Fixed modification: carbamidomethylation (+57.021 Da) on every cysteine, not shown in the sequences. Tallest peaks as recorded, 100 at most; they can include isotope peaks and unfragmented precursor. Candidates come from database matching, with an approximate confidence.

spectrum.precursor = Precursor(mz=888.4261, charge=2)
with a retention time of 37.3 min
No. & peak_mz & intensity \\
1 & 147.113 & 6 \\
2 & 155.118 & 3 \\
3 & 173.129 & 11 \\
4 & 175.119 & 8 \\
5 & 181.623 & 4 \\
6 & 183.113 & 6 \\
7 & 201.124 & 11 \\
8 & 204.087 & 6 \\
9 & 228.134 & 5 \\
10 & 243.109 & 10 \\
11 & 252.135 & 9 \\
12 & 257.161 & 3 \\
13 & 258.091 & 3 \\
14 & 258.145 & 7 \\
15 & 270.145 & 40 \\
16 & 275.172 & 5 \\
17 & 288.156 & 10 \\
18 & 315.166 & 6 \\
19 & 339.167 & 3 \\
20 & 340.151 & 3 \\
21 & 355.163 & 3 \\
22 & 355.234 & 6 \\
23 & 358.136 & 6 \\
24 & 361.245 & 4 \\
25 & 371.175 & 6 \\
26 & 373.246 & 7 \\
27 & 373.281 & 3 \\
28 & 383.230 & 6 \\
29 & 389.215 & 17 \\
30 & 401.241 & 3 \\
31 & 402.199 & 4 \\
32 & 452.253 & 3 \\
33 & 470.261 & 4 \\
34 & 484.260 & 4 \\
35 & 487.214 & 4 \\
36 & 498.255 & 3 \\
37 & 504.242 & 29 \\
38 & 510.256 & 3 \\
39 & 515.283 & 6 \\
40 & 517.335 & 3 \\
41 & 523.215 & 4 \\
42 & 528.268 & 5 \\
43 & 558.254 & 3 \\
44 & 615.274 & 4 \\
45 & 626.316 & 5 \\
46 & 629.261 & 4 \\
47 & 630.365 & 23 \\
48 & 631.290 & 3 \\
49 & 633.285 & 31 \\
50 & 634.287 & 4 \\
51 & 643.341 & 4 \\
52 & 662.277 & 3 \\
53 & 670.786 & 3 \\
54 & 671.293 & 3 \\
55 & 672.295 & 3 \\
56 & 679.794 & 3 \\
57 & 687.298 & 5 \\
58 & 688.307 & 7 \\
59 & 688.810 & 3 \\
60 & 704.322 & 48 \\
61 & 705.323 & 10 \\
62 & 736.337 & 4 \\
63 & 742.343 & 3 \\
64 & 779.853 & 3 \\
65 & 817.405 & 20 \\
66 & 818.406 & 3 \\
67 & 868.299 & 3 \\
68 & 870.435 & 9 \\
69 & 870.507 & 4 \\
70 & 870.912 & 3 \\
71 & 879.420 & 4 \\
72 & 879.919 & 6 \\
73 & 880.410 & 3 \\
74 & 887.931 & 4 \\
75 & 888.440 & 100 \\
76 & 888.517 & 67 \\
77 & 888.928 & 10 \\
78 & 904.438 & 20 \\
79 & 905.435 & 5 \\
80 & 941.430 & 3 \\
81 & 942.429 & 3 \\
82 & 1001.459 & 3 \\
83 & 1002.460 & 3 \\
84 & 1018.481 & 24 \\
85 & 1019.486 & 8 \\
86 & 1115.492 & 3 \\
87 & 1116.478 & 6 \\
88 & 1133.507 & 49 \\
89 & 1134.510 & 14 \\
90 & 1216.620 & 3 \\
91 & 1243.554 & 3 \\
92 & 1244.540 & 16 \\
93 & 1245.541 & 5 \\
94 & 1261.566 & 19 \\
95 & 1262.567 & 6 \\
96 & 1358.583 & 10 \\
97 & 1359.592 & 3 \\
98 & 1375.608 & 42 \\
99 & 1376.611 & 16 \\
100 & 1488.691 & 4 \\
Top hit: LSSLNQDNSLAEDNQK
Assignment confidence: 99%
Other contenders: none
PTMs: none
Calculated monoisotopic mass: 1774.8333 Da
Intensity explained: 66%
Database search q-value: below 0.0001
Observed mass: 1774.838 Da
Residues the ladder does not order: L1-S2
Peak assignments:
147.113 → y1+
173.129 → a2+
183.113 → b2-H2O+
201.124 → b2+
228.134 → int(LN)
243.109 → int(NQ)
257.161 → y2-H2O+
258.145 → y2-NH3+
270.145 → b3-H2O+
275.172 → y2+
288.156 → b3+
315.166 → int(SLN)
358.136 → int(NQD)
373.246 → a4+
383.230 → b4-H2O+
389.215 → y3+
401.241 → b4+
402.199 → int(SSLN)
487.214 → y4-NH3+
498.255 → b5-NH3+
504.242 → y4+
515.283 → b5+
558.254 → y10-H2O++
615.274 → y5-H2O+
626.316 → b6-NH3+
631.290 → y11++
633.285 → y5+
634.287 → y5+ isotope
643.341 → b6+
679.794 → y12-NH3++
687.298 → y6-NH3+
688.307 → y12++
688.810 → y12++ isotope
704.322 → y6+
705.323 → y6+ isotope
736.337 → y13-NH3++
779.853 → y14-NH3++
817.405 → y7+
818.406 → y7+ isotope
879.420 → precursor-H2O++
879.919 → precursor-NH3++
904.438 → y8+
905.435 → y8+ isotope
941.430 → b9-H2O+
942.429 → b9-H2O+ isotope
1001.459 → y9-NH3+
1002.460 → y9-NH3+ isotope
1018.481 → y9+
1019.486 → y9+ isotope
1115.492 → y10-H2O+
1116.478 → y10-NH3+
1133.507 → y10+
1134.510 → y10+ isotope
1243.554 → y11-H2O+
1244.540 → y11-NH3+
1245.541 → y11-NH3+ isotope
1261.566 → y11+
1262.567 → y11+ isotope
1358.583 → y12-NH3+
1359.592 → y12-NH3+ isotope
1375.608 → y12+
1376.611 → y12+ isotope
1488.691 → y13+

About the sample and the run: The analysed material came from Cricetulus griseus. Experimental condition: strain: CHO-K1GS (non-antibody producing); material: cell pellet; medium: CD FortiCHO with 4 mM L-glutamine; treatment: cycloheximide before harvest; dose: 100 µg/ml for 5 min; time: 96 h (exponential phase). Peptides were generated by digestion with trypsin. These are HCD spectra acquired on Orbitrap Eclipse.